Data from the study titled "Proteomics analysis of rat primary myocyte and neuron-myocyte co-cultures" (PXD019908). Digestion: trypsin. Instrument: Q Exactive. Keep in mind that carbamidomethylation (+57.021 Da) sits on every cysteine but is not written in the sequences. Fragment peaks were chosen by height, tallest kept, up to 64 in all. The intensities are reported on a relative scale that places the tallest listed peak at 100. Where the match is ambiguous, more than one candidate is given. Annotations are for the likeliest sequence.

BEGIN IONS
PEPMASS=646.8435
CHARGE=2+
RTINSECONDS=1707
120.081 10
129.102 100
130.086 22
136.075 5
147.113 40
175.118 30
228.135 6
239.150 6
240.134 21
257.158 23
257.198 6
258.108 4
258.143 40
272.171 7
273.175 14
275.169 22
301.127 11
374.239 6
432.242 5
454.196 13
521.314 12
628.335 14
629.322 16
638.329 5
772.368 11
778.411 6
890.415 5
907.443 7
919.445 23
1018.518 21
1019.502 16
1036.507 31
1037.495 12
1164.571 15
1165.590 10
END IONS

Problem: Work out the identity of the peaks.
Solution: 147.113 -> y_1 +K, 275.169 -> y_2 +Q, 374.239 -> y_3 +V, 521.314 -> y_4 +F, 778.411 -> y_6 +QE, 907.443 -> y_7 +E, 1036.507 -> y_8 +E, 1164.571 -> y_9 +K, 257.198 -> b_2 +KK, 772.368 -> b_6, 919.445 -> b_7 +F, 1018.518 -> b_8 +V, 129.102 -> y_1-H2O, 130.086 -> y_1-NH3, 257.158 -> y_2-H2O, 258.143 -> y_2-NH3, 890.415 -> y_7-NH3, 638.329 -> prec-NH3²⁺, 228.135 -> internal VQ, 258.108 -> internal EQ, 120.081 -> immonium F

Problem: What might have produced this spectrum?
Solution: KKEEQEFVQK
Estimated confidence: 0.99

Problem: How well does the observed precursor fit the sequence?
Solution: The calculated m/z equals 646.8459; accordingly, the error equals -3.7 ppm.

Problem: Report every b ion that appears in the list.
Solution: b2, b6, b7 and b8.

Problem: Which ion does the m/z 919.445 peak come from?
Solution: m/z 919.445: b_7, the first 7 residues (KKEEQEF), charge 1+.

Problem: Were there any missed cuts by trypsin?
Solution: missed=2; after K1 and K2.